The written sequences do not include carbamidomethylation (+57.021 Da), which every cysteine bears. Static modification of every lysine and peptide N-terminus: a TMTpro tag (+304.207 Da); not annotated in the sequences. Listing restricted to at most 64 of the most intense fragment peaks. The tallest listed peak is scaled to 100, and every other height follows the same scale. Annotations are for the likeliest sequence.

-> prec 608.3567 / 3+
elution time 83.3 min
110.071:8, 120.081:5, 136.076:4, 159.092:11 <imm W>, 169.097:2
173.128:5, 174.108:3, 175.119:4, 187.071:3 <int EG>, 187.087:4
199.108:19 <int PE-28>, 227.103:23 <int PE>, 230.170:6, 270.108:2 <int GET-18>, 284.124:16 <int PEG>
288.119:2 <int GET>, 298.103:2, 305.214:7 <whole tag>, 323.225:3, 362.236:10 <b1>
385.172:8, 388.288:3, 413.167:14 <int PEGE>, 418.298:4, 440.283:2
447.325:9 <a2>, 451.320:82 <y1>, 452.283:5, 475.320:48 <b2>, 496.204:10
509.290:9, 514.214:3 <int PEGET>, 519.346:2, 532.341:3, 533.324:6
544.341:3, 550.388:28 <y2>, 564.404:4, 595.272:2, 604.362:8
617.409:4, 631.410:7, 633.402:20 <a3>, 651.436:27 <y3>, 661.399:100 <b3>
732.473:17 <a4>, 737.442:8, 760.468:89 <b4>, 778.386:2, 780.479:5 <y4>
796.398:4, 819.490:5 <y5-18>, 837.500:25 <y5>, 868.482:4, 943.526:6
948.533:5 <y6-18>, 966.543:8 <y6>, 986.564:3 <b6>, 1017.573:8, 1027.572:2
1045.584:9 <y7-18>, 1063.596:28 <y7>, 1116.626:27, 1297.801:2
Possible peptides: {"GIWVPEGETVK": "99%"}
Modified residues: only the fixed ones; Calculated mass: 1822.0486 Da; Mass error: -0.2 ppm; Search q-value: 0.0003; From protein: Receptor tyrosine-protein kinase erbB-4 (Erbb4, Q62956); Location: 735-745; Stretches of unproven order: none

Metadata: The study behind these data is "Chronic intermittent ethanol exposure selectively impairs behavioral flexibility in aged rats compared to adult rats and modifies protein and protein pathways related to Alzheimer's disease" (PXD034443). In terms of species, the sample is from Rattus norvegicus. Digest: trypsin. The spectra were recorded on Q Exactive HF.